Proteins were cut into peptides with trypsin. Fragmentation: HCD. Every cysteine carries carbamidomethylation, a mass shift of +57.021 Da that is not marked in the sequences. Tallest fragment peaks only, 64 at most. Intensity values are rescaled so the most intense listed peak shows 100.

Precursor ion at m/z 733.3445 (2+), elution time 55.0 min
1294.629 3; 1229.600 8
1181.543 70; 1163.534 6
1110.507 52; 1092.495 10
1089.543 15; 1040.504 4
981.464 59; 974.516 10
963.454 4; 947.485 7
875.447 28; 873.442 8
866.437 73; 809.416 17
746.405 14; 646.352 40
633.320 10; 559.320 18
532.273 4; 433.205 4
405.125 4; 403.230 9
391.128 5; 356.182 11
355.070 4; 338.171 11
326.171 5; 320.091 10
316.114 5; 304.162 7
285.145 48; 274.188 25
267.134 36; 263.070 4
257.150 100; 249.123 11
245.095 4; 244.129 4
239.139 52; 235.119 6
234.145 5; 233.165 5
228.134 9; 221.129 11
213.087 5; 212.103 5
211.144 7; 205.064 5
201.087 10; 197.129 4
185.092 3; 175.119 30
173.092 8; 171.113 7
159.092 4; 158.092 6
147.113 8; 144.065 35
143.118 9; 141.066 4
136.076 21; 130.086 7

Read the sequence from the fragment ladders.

Precursor: m/z 733.3445; charge: 2+; neutral mass: 1464.674 Da.

y-ion series, C-terminus onward, starting at 19.018 (water plus a proton):
y1 175.119: +156.101 = R
y2 274.188: +99.069 = V
y3 403.230: +129.042 = E
y? 559.320: +156.090 = possibly R, or G + V (order not shown)
y? 646.352: +87.032 = S
y? 809.416: +163.064 = Y
y? 866.437: +57.021 = G
y? 981.464: +115.027 = D
y? 1110.507: +129.043 = E
y? 1181.543: +71.036 = A
y? 1294.629: +113.086 = L/I
Delta (MH+ - last y): 171.05 = possibly G + N (order not shown)

b series, read from the N-terminus, starting from a proton (1.007):
b2 285.145: +284.138 = possibly F + H (order not shown)
b3 356.182: +71.037 = A

Together the steps give (171.05 Da)LAEDGYS(156.090 Da)EVR, with each open stretch written as its mass. L stands for leucine or isoleucine, which have the same mass.

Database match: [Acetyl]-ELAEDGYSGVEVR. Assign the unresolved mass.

[Acetyl]-E weighs 171.053, for the gap of 171.05.
GV weighs 156.090, for the gap of 156.090.
Its calculated mass is 1464.673 Da, and the precursor gives 1464.674.

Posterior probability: 0.99
Peak labels: a2 257.150, y8 866.437, y11 1181.543, y9 981.464, y10 1110.507, b2 285.145, y6 646.352, b2-18 267.134, a1 144.065, y1 175.119, y2 274.188, imm(Y) 136.076, y5 559.320, y7 809.416, b3 356.182, b3-18 338.171, internal AE 201.087, y10-18 1092.495, y3 403.230, internal AE-28 173.092, y11-18 1163.534, y1-17 158.092, internal AED 316.114, y9-18 963.454, internal SGV 244.129, y12 1294.629